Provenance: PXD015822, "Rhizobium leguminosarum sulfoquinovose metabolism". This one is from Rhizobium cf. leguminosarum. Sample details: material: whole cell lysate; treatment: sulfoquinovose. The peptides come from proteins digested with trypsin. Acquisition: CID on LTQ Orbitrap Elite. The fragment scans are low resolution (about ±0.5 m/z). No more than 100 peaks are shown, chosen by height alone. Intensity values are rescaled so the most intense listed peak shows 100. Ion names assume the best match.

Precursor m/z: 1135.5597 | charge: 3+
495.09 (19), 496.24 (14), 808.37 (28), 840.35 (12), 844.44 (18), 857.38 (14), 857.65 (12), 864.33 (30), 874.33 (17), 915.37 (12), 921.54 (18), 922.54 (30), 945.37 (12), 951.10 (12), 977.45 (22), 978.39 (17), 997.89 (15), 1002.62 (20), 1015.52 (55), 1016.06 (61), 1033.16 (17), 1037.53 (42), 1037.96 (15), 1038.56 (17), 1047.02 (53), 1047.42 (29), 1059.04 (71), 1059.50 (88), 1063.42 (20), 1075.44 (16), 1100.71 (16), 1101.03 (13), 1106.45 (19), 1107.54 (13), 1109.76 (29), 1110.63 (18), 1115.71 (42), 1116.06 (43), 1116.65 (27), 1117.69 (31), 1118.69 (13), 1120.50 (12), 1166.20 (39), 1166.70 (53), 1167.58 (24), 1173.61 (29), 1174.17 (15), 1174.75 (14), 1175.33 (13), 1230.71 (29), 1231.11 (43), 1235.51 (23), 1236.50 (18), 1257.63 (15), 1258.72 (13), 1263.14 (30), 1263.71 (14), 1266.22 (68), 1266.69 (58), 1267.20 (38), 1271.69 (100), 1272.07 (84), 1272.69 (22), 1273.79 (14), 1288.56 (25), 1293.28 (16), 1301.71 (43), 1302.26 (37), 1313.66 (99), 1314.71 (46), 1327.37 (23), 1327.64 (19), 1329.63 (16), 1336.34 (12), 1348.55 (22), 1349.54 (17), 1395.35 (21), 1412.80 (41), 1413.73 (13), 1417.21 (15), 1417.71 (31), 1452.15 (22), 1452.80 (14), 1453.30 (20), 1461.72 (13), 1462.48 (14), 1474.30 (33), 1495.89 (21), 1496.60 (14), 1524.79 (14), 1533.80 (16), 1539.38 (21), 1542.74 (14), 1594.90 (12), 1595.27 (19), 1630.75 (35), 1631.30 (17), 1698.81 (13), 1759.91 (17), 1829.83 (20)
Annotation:
ion	m/z
y11	1257.63
y18(2+)	1015.52
y19(2+)	1059.50
y20(2+)	1116.06
y21(2+)	1166.20
y22(2+)	1231.11
y23(2+)	1266.22
y24(2+)	1301.71
y26(2+)	1452.15
y27(2+)	1495.89
y28(2+)	1539.38
b8	874.33
b9	945.37
b12	1288.56
b8-NH3	857.38
y11 M+1	1258.72
First choice: AQQSSDWAAETLSPAQLEYAASDVLYLHALR
Assignment confidence: 0.90
Modifications: none
Chemical formula: C151H230N40O50
Precursor error: -3.3 ppm
Share of listed intensity explained: 20%
Cleavages seen: 11 of 30
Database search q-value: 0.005